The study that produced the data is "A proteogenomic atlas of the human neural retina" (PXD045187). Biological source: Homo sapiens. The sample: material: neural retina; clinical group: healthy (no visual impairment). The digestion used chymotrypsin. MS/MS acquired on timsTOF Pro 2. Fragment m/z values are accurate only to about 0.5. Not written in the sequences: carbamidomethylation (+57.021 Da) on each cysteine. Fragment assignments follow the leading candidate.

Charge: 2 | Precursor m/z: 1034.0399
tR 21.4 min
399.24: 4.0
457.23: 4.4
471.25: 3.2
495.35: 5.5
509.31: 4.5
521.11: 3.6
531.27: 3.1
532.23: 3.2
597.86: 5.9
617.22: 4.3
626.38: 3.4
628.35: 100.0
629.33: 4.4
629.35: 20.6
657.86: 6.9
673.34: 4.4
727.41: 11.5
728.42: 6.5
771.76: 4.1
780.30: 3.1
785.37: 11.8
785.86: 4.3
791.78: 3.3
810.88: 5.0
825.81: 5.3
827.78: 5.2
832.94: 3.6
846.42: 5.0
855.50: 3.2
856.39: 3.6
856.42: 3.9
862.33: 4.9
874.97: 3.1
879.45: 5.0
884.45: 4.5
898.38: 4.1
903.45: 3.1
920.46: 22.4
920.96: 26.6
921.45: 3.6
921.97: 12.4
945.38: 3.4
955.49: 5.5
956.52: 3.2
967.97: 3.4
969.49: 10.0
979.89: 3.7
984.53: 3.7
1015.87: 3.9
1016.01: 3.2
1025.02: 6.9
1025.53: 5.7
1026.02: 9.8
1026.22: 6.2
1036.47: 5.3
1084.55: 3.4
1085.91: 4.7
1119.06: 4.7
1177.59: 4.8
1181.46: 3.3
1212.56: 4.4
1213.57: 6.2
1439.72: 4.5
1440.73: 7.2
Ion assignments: y5+ (531.27) | y6+ +P (628.35) | y7+ +V (727.41) | y8+ +K (855.50) | y17++ (920.96) | b5+ (495.35) | b6+ +M (626.38) | b8+ +EE (884.45) | b9+ +A (955.49) | b11+ +QE (1212.56) | b13+ +KV (1439.72) | a8+ (856.42) | precursor-NH3++ (1026.02) | y6+ isotope (629.33) | y7+ isotope (728.42) | b9+ isotope (956.52)
Likeliest peptide: VKPVAMEEAQEKVPPNSTL (confidence 99%)
Modifications: none
Molecular formula: C90H151N23O30S
Mass error: -3.2 ppm
Share of listed intensity explained: 43%
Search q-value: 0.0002
From protein: S-arrestin (SAG, P10523)
Location: 260-278
Species: Homo sapiens
Neutral mass: 2066.065 Da
Stretches of unproven order: V1-K2, P3-A5, Q10-E11, P15-L19